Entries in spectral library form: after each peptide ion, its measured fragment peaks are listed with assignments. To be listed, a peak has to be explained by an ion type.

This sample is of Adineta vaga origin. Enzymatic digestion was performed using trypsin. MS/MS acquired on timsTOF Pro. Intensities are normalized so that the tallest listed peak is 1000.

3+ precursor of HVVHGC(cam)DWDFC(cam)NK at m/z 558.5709
> pic 318.19 intensité 94 = b3-H2O
> pic 336.20 intensité 177 = b3
> pic 421.19 intensité 172 = y3
> pic 445.27 intensité 94 = a4
> pic 470.14 intensité 65 = int HGC(cam)D
> pic 473.26 intensité 190 = b4
> pic 568.26 intensité 265 = y4
> pic 662.32 intensité 201 = a6
> pic 683.28 intensité 412 = y5
> pic 690.31 intensité 122 = b6
> pic 805.34 intensité 614 = b7
> pic 869.36 intensité 201 = y6
> pic 963.43 intensité 208 = a8
> pic 984.39 intensité 83 = y7
> pic 991.42 intensité 114 = b8
> pic 1106.45 intensité 1000 = b9
> pic 1201.44 intensité 86 = y9
> pic 1338.50 intensité 179 = y10
> pic 1536.64 intensité 88 = y12
> pic 1673.70 intensité 551 = parent
Conf.: 0.99

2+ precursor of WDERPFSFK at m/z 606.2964
> pic 294.18 intensité 28 = y2
> pic 381.21 intensité 24 = y3
> pic 446.74 intensité 21 = y7-H2O++
> pic 587.26 intensité 39 = b4
> pic 625.33 intensité 49 = y5
> pic 781.44 intensité 26 = y6
> pic 803.39 intensité 52 = a6
> pic 831.38 intensité 35 = b6
> pic 910.48 intensité 241 = y7
> pic 918.41 intensité 161 = b7
> pic 1025.51 intensité 137 = y8
> pic 1065.48 intensité 36 = b8
> pic 1066.48 intensité 45 = b8 13C
> pic 1211.59 intensité 1000 = parent
Conf.: 0.99

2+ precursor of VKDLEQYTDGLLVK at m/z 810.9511
> pic 246.18 intensité 17 = y2
> pic 343.20 intensité 38 = b3
> pic 529.37 intensité 65 = y5
> pic 557.33 intensité 16 = a5
> pic 585.32 intensité 33 = b5
> pic 644.39 intensité 62 = y6
> pic 713.38 intensité 51 = b6
> pic 729.37 intensité 11 = b13-NH3++
> pic 737.89 intensité 14 = b13++
> pic 745.45 intensité 22 = y7
> pic 908.50 intensité 85 = y8
> pic 1036.57 intensité 40 = y9
> pic 1092.52 intensité 26 = b9
> pic 1165.61 intensité 42 = y10
> pic 1262.63 intensité 49 = b11
> pic 1278.70 intensité 19 = y11
> pic 1393.72 intensité 30 = y12
> pic 1521.82 intensité 111 = y13
> pic 1620.89 intensité 1000 = parent
Conf.: 0.99

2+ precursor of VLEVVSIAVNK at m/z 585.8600
> pic 213.16 intensité 57 = b2
> pic 243.13 intensité 181 = int LE
> pic 261.16 intensité 111 = y2
> pic 272.16 intensité 46 = int SIA
> pic 342.20 intensité 427 = b3
> pic 360.22 intensité 174 = y3
> pic 371.23 intensité 156 = int VSIA
> pic 413.28 intensité 68 = a4
> pic 415.22 intensité 80 = int EVVS
> pic 431.26 intensité 416 = y4
> pic 441.27 intensité 89 = b4
> pic 544.35 intensité 178 = y5
> pic 631.38 intensité 892 = y6
> pic 730.45 intensité 1000 = y7
> pic 829.52 intensité 619 = y8
> pic 940.55 intensité 114 = y9-H2O
> pic 958.56 intensité 834 = y9
> pic 1071.64 intensité 240 = y10
Conf.: 0.99

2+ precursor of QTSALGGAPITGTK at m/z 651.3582
> pic 370.17 intensité 92 = b4-H2O
> pic 371.16 intensité 106 = b4-NH3
> pic 373.21 intensité 51 = int TSAL
> pic 388.18 intensité 130 = b4
> pic 406.23 intensité 157 = y4
> pic 484.24 intensité 85 = b5-NH3
> pic 541.26 intensité 68 = b6-NH3
> pic 616.37 intensité 523 = y6
> pic 642.36 intensité 361 = parent-H2O++
> pic 687.40 intensité 175 = y7
> pic 744.43 intensité 251 = y8
> pic 801.45 intensité 1000 = y9
> pic 914.53 intensité 350 = y10
> pic 985.57 intensité 97 = y11
> pic 1072.60 intensité 306 = y12
Conf.: 0.99